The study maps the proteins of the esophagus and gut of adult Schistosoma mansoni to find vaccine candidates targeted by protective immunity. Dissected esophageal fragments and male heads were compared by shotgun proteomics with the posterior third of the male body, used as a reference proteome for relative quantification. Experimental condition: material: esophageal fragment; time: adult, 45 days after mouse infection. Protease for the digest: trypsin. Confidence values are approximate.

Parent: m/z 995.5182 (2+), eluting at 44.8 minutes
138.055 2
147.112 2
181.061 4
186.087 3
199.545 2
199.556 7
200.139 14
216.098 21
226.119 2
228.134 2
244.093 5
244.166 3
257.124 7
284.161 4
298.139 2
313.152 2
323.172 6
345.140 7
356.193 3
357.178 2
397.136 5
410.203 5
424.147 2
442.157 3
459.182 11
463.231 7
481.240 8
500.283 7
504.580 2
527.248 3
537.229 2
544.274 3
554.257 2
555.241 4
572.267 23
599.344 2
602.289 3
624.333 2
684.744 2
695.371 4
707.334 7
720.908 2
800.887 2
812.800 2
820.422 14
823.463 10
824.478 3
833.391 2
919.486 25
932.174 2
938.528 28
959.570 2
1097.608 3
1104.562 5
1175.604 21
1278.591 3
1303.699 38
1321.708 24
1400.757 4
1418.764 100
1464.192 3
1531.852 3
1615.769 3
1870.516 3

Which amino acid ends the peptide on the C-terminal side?
Proline, written P.

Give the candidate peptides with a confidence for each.
1) SQENLPPQSAPELVGQAKP	firm, 99%

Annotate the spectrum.
- y2, 244.166
- y5, 500.283
- y6, 599.344
- y9, 938.528
- y13, 1321.708
- y14, 1418.764
- y15, 1531.852
- b2, 216.098
- b3, 345.140
- b4, 459.182
- b5, 572.267
- b12, 1278.591
- y13-H2O, 1303.699
- y14-H2O, 1400.757
- b4-NH3, 442.157
- b5-H2O, 554.257
- b5-NH3, 555.241
- a5, 544.274
- int(GQ), 186.087
- int(AK), 200.139
- int(PQ), 226.119
- int(NL), 228.134
- int(EN), 244.093
- int(GQA), 257.124
- int(APE), 298.139
- int(PQS), 313.152
- int(PPQ), 323.172
- int(VGQA), 356.193
- int(ENL), 357.178
- int(PPQS), 410.203
- int(PPQSA), 481.240
- int(PELVGQ), 624.333

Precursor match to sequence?
Calculated m/z: 995.5156; error: +2.6 ppm.